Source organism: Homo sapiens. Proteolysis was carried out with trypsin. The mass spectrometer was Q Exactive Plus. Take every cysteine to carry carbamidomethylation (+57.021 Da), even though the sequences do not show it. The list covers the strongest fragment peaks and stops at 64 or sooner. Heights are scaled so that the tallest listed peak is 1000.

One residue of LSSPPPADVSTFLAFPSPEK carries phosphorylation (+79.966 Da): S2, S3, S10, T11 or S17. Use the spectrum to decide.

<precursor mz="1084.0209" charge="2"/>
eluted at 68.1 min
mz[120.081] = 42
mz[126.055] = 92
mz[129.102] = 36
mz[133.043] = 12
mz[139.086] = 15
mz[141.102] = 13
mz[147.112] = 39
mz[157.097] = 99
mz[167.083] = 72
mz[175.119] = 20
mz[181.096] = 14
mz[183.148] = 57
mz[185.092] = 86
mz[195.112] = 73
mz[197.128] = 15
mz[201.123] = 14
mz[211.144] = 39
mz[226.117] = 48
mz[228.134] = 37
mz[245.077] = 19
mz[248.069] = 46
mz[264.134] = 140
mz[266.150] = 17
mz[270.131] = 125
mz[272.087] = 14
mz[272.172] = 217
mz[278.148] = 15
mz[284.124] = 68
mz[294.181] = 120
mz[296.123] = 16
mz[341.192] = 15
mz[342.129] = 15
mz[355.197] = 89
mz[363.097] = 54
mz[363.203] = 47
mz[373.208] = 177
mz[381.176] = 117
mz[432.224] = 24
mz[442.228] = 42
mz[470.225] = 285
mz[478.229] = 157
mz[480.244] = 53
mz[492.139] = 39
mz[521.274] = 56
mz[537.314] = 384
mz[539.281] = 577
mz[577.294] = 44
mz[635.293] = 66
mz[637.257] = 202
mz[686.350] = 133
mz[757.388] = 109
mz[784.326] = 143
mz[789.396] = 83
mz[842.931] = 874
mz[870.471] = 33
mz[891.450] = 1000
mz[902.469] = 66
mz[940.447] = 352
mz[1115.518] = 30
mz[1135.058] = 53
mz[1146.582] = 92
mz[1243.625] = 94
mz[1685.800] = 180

Localized to S17: LSSPPPADVSTFLAFPS[Phospho]PEK. On the basis of y5 at 637.257, y6 at 784.326 and y9 at 1115.518, the site that fits is S17, not T11. y5 at 637.257, y6 at 784.326 and y9 at 1115.518 can be explained by S17 but not by S10. S17 fits y5 at 637.257, y6 at 784.326 and y17++ at 940.447; the alternative, S3, fails to.

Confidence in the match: firm, 99%
Peaks accounted for: y1 at 147.112 | y3 at 373.208 | y5 at 637.257 | y6 at 784.326 | y9 at 1115.518 | y17++ at 940.447 | b2 at 201.123 | y1-H2O at 129.102 | y3-H2O at 355.197 | y4-H3PO4 at 442.228 | y5-H3PO4 at 539.281 | y6-H3PO4 at 686.350 | y7-H3PO4 at 757.388 | y8-H3PO4 at 870.471 | y16-H3PO4++ at 842.931 | y17-H3PO4++ at 891.450 | int SP-CO at 157.097 | int SP-H2O at 167.083 | int SP at 185.092 | int PP at 195.112 | int PPA at 266.150 | int PAD at 284.124 | int PPPA at 363.203 | int PPAD at 381.176 | int PADVS at 470.225 | int PPPAD at 478.229 | int PPADV at 480.244 | int PPPADV at 577.294 | imm. F at 120.081